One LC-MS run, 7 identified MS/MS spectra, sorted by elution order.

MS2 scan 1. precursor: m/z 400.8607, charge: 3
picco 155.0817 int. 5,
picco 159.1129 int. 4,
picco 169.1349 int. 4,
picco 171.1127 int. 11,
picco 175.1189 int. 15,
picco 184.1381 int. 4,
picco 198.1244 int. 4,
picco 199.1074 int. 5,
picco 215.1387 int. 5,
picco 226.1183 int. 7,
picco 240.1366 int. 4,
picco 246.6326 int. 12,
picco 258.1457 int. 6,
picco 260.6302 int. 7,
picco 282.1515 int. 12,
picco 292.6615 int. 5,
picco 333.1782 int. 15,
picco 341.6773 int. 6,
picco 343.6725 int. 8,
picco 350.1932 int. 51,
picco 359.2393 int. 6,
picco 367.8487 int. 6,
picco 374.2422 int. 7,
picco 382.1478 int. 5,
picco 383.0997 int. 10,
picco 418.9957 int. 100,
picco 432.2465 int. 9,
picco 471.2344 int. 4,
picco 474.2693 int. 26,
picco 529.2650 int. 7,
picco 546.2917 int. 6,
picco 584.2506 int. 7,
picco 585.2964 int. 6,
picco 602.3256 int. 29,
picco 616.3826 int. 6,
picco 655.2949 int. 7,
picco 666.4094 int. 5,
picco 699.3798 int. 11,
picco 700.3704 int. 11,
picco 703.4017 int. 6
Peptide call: GLHEM(ox)ANVGEK
P(correct): 0.90
Annotated peaks:
ion	m/z
y3	333.1782
y4	432.2465
y5	546.2917
b2	171.1127
b5	584.2506
b6	655.2949
y2-H2O	258.1457
y5-NH3	529.2650

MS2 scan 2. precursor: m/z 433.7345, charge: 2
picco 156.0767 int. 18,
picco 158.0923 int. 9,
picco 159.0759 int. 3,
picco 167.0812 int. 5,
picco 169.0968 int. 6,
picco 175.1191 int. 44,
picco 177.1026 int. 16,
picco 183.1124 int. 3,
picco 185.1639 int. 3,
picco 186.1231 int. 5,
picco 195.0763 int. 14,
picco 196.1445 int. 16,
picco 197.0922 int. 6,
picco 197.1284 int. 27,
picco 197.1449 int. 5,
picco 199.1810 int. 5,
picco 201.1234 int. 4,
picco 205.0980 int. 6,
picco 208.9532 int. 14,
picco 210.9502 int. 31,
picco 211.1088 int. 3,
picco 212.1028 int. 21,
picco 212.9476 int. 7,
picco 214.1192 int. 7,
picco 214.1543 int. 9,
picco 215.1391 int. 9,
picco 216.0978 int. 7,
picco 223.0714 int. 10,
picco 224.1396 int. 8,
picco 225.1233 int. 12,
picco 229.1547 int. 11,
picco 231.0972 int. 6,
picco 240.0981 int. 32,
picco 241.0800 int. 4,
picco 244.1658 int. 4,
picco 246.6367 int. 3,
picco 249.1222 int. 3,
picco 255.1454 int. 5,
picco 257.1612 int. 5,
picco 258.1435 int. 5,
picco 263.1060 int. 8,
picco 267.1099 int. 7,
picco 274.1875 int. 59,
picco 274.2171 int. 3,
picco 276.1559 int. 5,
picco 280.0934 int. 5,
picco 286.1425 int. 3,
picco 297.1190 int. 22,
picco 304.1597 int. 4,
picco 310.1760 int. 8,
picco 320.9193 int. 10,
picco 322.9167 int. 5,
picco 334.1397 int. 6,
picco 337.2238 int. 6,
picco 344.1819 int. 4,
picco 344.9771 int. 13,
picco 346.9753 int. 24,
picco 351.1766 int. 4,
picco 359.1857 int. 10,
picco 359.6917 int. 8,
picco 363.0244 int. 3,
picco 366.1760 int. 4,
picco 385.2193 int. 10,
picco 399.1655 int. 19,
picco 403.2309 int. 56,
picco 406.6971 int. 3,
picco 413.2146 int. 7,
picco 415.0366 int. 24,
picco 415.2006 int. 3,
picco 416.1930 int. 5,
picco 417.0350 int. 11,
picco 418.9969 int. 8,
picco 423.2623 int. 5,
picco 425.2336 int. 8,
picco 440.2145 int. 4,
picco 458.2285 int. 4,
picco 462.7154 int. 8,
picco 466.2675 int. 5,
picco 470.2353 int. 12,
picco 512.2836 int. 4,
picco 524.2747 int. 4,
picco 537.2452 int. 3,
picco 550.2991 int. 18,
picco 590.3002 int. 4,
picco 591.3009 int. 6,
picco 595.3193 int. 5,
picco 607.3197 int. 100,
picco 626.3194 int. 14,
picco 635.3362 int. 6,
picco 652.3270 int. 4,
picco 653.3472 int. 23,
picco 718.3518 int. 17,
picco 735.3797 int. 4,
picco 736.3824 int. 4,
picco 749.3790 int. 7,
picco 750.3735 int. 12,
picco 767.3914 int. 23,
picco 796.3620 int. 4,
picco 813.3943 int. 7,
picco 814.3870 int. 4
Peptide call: VNTELYK
P(correct): 0.90
Annotated peaks:
ion	m/z
y2	310.1760
y3	423.2623
y5	653.3472
y6	767.3914
b2	214.1192
y5-H2O	635.3362
y6-H2O	749.3790
y6-NH3	750.3735
b2-NH3	197.0922
a2	186.1231
Probable co-eluting peptide: EQGFEVR (2+), giving y1 175.1191, y2 274.1875, y3 403.2309, y4 550.2991, y5 607.3197, y6 735.3797

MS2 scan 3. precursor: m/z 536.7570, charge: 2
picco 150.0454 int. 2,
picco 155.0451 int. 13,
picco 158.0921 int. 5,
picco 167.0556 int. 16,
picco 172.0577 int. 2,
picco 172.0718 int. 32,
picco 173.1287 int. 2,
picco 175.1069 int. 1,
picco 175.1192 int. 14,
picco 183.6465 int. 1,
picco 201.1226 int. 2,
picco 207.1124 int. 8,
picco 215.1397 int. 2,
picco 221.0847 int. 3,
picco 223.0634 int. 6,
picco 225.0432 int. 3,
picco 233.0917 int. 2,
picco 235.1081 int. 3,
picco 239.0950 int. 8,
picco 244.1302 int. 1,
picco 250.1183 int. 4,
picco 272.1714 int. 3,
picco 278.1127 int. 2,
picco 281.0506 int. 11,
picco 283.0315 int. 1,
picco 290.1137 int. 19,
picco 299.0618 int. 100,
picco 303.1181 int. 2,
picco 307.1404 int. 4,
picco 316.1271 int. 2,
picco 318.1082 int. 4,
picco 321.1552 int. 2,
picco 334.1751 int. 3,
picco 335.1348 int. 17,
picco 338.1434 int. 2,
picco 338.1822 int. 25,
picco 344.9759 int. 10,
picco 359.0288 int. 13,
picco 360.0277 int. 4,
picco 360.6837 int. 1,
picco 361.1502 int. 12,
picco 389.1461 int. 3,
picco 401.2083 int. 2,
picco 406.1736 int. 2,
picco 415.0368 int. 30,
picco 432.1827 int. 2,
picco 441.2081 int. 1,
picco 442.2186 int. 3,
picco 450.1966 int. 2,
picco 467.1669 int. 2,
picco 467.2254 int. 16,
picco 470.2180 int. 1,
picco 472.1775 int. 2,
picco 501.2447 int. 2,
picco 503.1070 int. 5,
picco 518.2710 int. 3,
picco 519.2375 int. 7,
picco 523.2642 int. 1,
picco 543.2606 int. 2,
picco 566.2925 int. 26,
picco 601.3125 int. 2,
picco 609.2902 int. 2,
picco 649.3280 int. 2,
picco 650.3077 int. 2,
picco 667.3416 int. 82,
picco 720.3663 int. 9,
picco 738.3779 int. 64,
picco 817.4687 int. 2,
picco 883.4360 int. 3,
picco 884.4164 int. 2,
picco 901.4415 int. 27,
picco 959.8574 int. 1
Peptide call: GNYATVEYR
P(correct): 0.99
Annotated peaks:
ion	m/z
y1	175.1192
y2	338.1822
y3	467.2254
y4	566.2925
y5	667.3416
y5^2	334.1751
y6	738.3779
y7	901.4415
b2	172.0718
b3	335.1348
b4	406.1736
y1-NH3	158.0921
y2-NH3	321.1552
y3-NH3	450.1966
y5-H2O	649.3280
y6-H2O	720.3663
y6-H2O^2	360.6837
y7-H2O	883.4360
y7-NH3	884.4164
y7-H2O^2	442.2186
b2-NH3	155.0451
b3-NH3	318.1082
b4-NH3	389.1461
a3	307.1404
int. TV-CO	173.1287
int. TV	201.1226
int. YA-CO	207.1124
int. YA	235.1081
int. NY-CO	250.1183
int. NY	278.1127

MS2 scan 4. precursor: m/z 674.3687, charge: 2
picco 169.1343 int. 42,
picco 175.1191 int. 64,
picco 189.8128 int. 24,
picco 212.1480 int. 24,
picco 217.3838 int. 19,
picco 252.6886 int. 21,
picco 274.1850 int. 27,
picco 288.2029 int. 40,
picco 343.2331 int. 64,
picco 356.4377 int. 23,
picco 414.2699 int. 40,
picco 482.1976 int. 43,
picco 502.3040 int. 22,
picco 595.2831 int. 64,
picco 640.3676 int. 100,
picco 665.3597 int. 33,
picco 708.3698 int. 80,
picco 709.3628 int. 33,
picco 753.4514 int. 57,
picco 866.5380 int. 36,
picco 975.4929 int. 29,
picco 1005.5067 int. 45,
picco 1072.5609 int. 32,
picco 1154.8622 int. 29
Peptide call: DAGTHIIPEAPVK
P(correct): 0.99
Annotated peaks:
ion	m/z
y3	343.2331
y4	414.2699
y6	640.3676
y7	753.4514
y8	866.5380
y9^2	502.3040
b5	482.1976
b6	595.2831
b7	708.3698
b10	1005.5067
precursor-H2O^2	665.3597

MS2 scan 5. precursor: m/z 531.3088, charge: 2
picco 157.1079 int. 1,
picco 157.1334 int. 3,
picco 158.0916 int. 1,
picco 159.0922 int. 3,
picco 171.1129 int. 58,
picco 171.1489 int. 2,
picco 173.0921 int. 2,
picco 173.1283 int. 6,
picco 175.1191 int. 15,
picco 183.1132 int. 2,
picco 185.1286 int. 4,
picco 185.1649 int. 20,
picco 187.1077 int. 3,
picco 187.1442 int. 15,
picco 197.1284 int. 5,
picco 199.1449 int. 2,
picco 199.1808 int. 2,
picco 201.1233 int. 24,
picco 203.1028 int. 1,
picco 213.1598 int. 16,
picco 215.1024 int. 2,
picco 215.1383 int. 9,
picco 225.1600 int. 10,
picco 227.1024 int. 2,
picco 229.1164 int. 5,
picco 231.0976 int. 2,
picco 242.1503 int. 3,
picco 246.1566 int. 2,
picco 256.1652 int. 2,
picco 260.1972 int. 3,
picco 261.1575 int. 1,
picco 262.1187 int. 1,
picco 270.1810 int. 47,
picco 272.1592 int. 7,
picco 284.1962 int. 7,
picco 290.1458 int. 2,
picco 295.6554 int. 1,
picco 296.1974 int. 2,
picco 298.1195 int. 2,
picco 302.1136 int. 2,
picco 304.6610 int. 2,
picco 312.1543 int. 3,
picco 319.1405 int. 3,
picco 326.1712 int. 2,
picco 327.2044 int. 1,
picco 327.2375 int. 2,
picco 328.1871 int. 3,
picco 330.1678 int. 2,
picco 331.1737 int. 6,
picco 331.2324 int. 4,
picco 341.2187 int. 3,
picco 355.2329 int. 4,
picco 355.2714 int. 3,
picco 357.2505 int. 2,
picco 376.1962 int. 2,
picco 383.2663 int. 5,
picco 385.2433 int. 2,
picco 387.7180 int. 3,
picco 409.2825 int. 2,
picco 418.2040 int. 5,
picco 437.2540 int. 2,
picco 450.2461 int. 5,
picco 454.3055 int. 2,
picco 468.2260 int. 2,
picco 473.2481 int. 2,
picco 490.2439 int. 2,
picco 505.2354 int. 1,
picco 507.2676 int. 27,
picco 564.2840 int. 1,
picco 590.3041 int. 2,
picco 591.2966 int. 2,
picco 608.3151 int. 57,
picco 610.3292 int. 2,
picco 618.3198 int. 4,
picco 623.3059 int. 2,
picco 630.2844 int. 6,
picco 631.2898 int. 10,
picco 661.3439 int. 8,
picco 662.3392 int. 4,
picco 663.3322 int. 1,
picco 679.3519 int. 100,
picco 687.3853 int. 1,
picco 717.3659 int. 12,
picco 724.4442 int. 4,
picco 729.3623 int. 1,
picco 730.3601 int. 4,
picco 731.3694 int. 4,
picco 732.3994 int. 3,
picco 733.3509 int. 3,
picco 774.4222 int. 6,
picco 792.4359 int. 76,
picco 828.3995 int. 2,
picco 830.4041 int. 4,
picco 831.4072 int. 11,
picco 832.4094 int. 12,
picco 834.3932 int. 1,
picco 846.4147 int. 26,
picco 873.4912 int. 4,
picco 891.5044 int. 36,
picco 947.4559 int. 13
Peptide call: AVVLATGGFAR
P(correct): 0.99
Annotated peaks:
ion	m/z
y1	175.1191
y2	246.1566
y4	450.2461
y5	507.2676
y6	608.3151
y6^2	304.6610
y7	679.3519
y8	792.4359
y9	891.5044
b2	171.1129
b3	270.1810
b4	383.2663
b5	454.3055
y1-H2O	157.1079
y1-NH3	158.0916
y3-NH3	376.1962
y5-NH3	490.2439
y6-H2O	590.3041
y6-H2O^2	295.6554
y7-H2O	661.3439
y7-H2O^2	331.1737
y8-H2O	774.4222
y8-H2O^2	387.7180
y9-H2O	873.4912
y9-H2O^2	437.2540
a4	355.2714
int. LA-CO	157.1334
int. VV-CO	171.1489
int. AT	173.0921
int. LA	185.1286
int. VL-CO	185.1649
int. VV	199.1449
int. VL	213.1598
int. GGF	262.1187
int. VLA	284.1962
int. VLAT	385.2433

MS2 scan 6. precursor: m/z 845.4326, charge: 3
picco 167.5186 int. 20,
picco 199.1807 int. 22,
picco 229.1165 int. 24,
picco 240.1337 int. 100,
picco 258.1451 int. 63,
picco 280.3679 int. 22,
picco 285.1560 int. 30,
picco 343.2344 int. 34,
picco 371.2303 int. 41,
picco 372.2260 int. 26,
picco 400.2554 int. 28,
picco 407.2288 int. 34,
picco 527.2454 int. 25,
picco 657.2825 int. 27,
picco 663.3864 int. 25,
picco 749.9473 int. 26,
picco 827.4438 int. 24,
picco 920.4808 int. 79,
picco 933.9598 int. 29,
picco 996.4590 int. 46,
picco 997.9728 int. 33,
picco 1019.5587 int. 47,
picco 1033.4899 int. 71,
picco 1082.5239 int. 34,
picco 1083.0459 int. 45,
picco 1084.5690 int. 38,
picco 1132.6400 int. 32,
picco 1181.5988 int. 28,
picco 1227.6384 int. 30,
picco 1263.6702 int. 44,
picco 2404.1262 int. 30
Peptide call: GSLIVAEGDTNDVMLVGAEQKPYK
P(correct): 0.90
Annotated peaks:
ion	m/z
y3	407.2288
y5	663.3864
y8	920.4808
y9	1019.5587
y10	1132.6400
y11	1263.6702
y20^2	1082.5239
b3	258.1451
b4	371.2303
b3-H2O	240.1337
a4	343.2344

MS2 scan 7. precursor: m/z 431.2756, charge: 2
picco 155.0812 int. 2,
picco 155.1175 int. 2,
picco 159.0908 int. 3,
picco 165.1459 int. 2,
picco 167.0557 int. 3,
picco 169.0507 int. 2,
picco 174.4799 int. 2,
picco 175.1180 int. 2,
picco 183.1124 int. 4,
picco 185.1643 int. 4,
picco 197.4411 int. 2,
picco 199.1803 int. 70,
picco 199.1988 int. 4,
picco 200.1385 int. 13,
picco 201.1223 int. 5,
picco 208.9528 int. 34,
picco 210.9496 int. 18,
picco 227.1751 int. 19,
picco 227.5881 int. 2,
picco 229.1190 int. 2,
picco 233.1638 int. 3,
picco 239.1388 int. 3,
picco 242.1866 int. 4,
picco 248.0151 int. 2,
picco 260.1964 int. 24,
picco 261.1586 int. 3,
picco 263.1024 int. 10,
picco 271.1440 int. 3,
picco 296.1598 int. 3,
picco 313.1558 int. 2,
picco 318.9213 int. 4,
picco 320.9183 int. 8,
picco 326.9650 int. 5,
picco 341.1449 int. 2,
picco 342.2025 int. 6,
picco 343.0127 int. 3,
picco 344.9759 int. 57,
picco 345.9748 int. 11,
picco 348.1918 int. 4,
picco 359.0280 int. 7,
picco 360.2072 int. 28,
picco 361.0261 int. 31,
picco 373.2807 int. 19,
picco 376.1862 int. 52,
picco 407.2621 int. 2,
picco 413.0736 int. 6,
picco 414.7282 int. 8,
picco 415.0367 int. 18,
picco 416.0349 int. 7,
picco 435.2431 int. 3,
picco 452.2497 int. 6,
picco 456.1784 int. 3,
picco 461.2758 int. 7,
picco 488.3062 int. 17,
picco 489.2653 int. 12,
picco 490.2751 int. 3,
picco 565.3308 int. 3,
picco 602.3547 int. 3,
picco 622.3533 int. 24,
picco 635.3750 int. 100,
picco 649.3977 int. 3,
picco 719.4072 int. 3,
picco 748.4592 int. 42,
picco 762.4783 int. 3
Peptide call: LLFDLLK
P(correct): 0.95
Annotated peaks:
ion	m/z
y2	260.1964
y3	373.2807
y4	488.3062
y5	635.3750
y6	748.4592
b2	227.1751
b4	489.2653
b5	602.3547
y2-H2O	242.1866
a2	199.1803
a4	461.2758
int. DL-CO	201.1223
int. DL	229.1190
int. LF-CO	233.1638
int. LF	261.1586
int. FD	263.1024
int. DLL	342.2025
int. LFD	376.1862

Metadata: The sample originates from Aquifex aeolicus. Sample conditions: strain: VF5; material: cells; medium: SME mineral medium with thiosulfate under H2/CO2; time: late exponential phase; extract: total protein extract (5% SDS), S-Trap digestion. Proteolytic enzyme: trypsin. The instrument was Q Exactive, and the fragmentation method was HCD.